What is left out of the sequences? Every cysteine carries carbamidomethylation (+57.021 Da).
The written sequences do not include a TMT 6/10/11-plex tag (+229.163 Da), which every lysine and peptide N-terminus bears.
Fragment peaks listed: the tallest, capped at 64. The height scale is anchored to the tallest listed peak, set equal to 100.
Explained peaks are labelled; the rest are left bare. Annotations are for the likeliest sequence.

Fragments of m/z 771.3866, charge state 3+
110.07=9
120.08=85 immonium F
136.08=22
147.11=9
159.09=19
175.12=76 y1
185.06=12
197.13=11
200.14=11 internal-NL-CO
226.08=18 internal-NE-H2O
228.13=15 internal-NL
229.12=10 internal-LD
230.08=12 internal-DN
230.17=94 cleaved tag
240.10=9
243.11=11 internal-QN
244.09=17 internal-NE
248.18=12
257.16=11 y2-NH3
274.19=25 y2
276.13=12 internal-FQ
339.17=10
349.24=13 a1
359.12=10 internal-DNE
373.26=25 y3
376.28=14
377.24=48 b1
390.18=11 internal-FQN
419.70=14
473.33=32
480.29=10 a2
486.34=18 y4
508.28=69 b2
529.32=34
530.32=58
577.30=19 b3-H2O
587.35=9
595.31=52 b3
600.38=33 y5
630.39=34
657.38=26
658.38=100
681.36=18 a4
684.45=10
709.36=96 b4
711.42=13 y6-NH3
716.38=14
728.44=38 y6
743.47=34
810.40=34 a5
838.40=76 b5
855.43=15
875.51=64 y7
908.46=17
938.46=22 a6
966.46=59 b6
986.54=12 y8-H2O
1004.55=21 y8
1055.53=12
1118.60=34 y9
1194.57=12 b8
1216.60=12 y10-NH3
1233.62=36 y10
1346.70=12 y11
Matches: {"FMSNEQLDNEFQNLVVR": "firm, 99%"}
Modifications: only the fixed ones | Calculated mass: 2311.1470 Da | Precursor error: -3.9 ppm | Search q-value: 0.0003 | Protein: GH07821p (mRpS22, Q9VAY9) | Organism: Drosophila melanogaster | Observed mass: 2311.138 Da

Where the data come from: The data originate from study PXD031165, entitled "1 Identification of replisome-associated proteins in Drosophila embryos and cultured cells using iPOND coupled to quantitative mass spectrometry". Taxon: Drosophila melanogaster. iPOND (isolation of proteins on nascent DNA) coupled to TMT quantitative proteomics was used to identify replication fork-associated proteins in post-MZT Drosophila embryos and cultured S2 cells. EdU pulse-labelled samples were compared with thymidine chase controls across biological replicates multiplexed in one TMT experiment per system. Recorded for this sample: extract: iPOND streptavidin pull-down of EdU-labelled nascent chromatin; multiplexed conditions: EdU pulse and thymidine chase replicates. Digestion was done with trypsin. Fragmentation: HCD.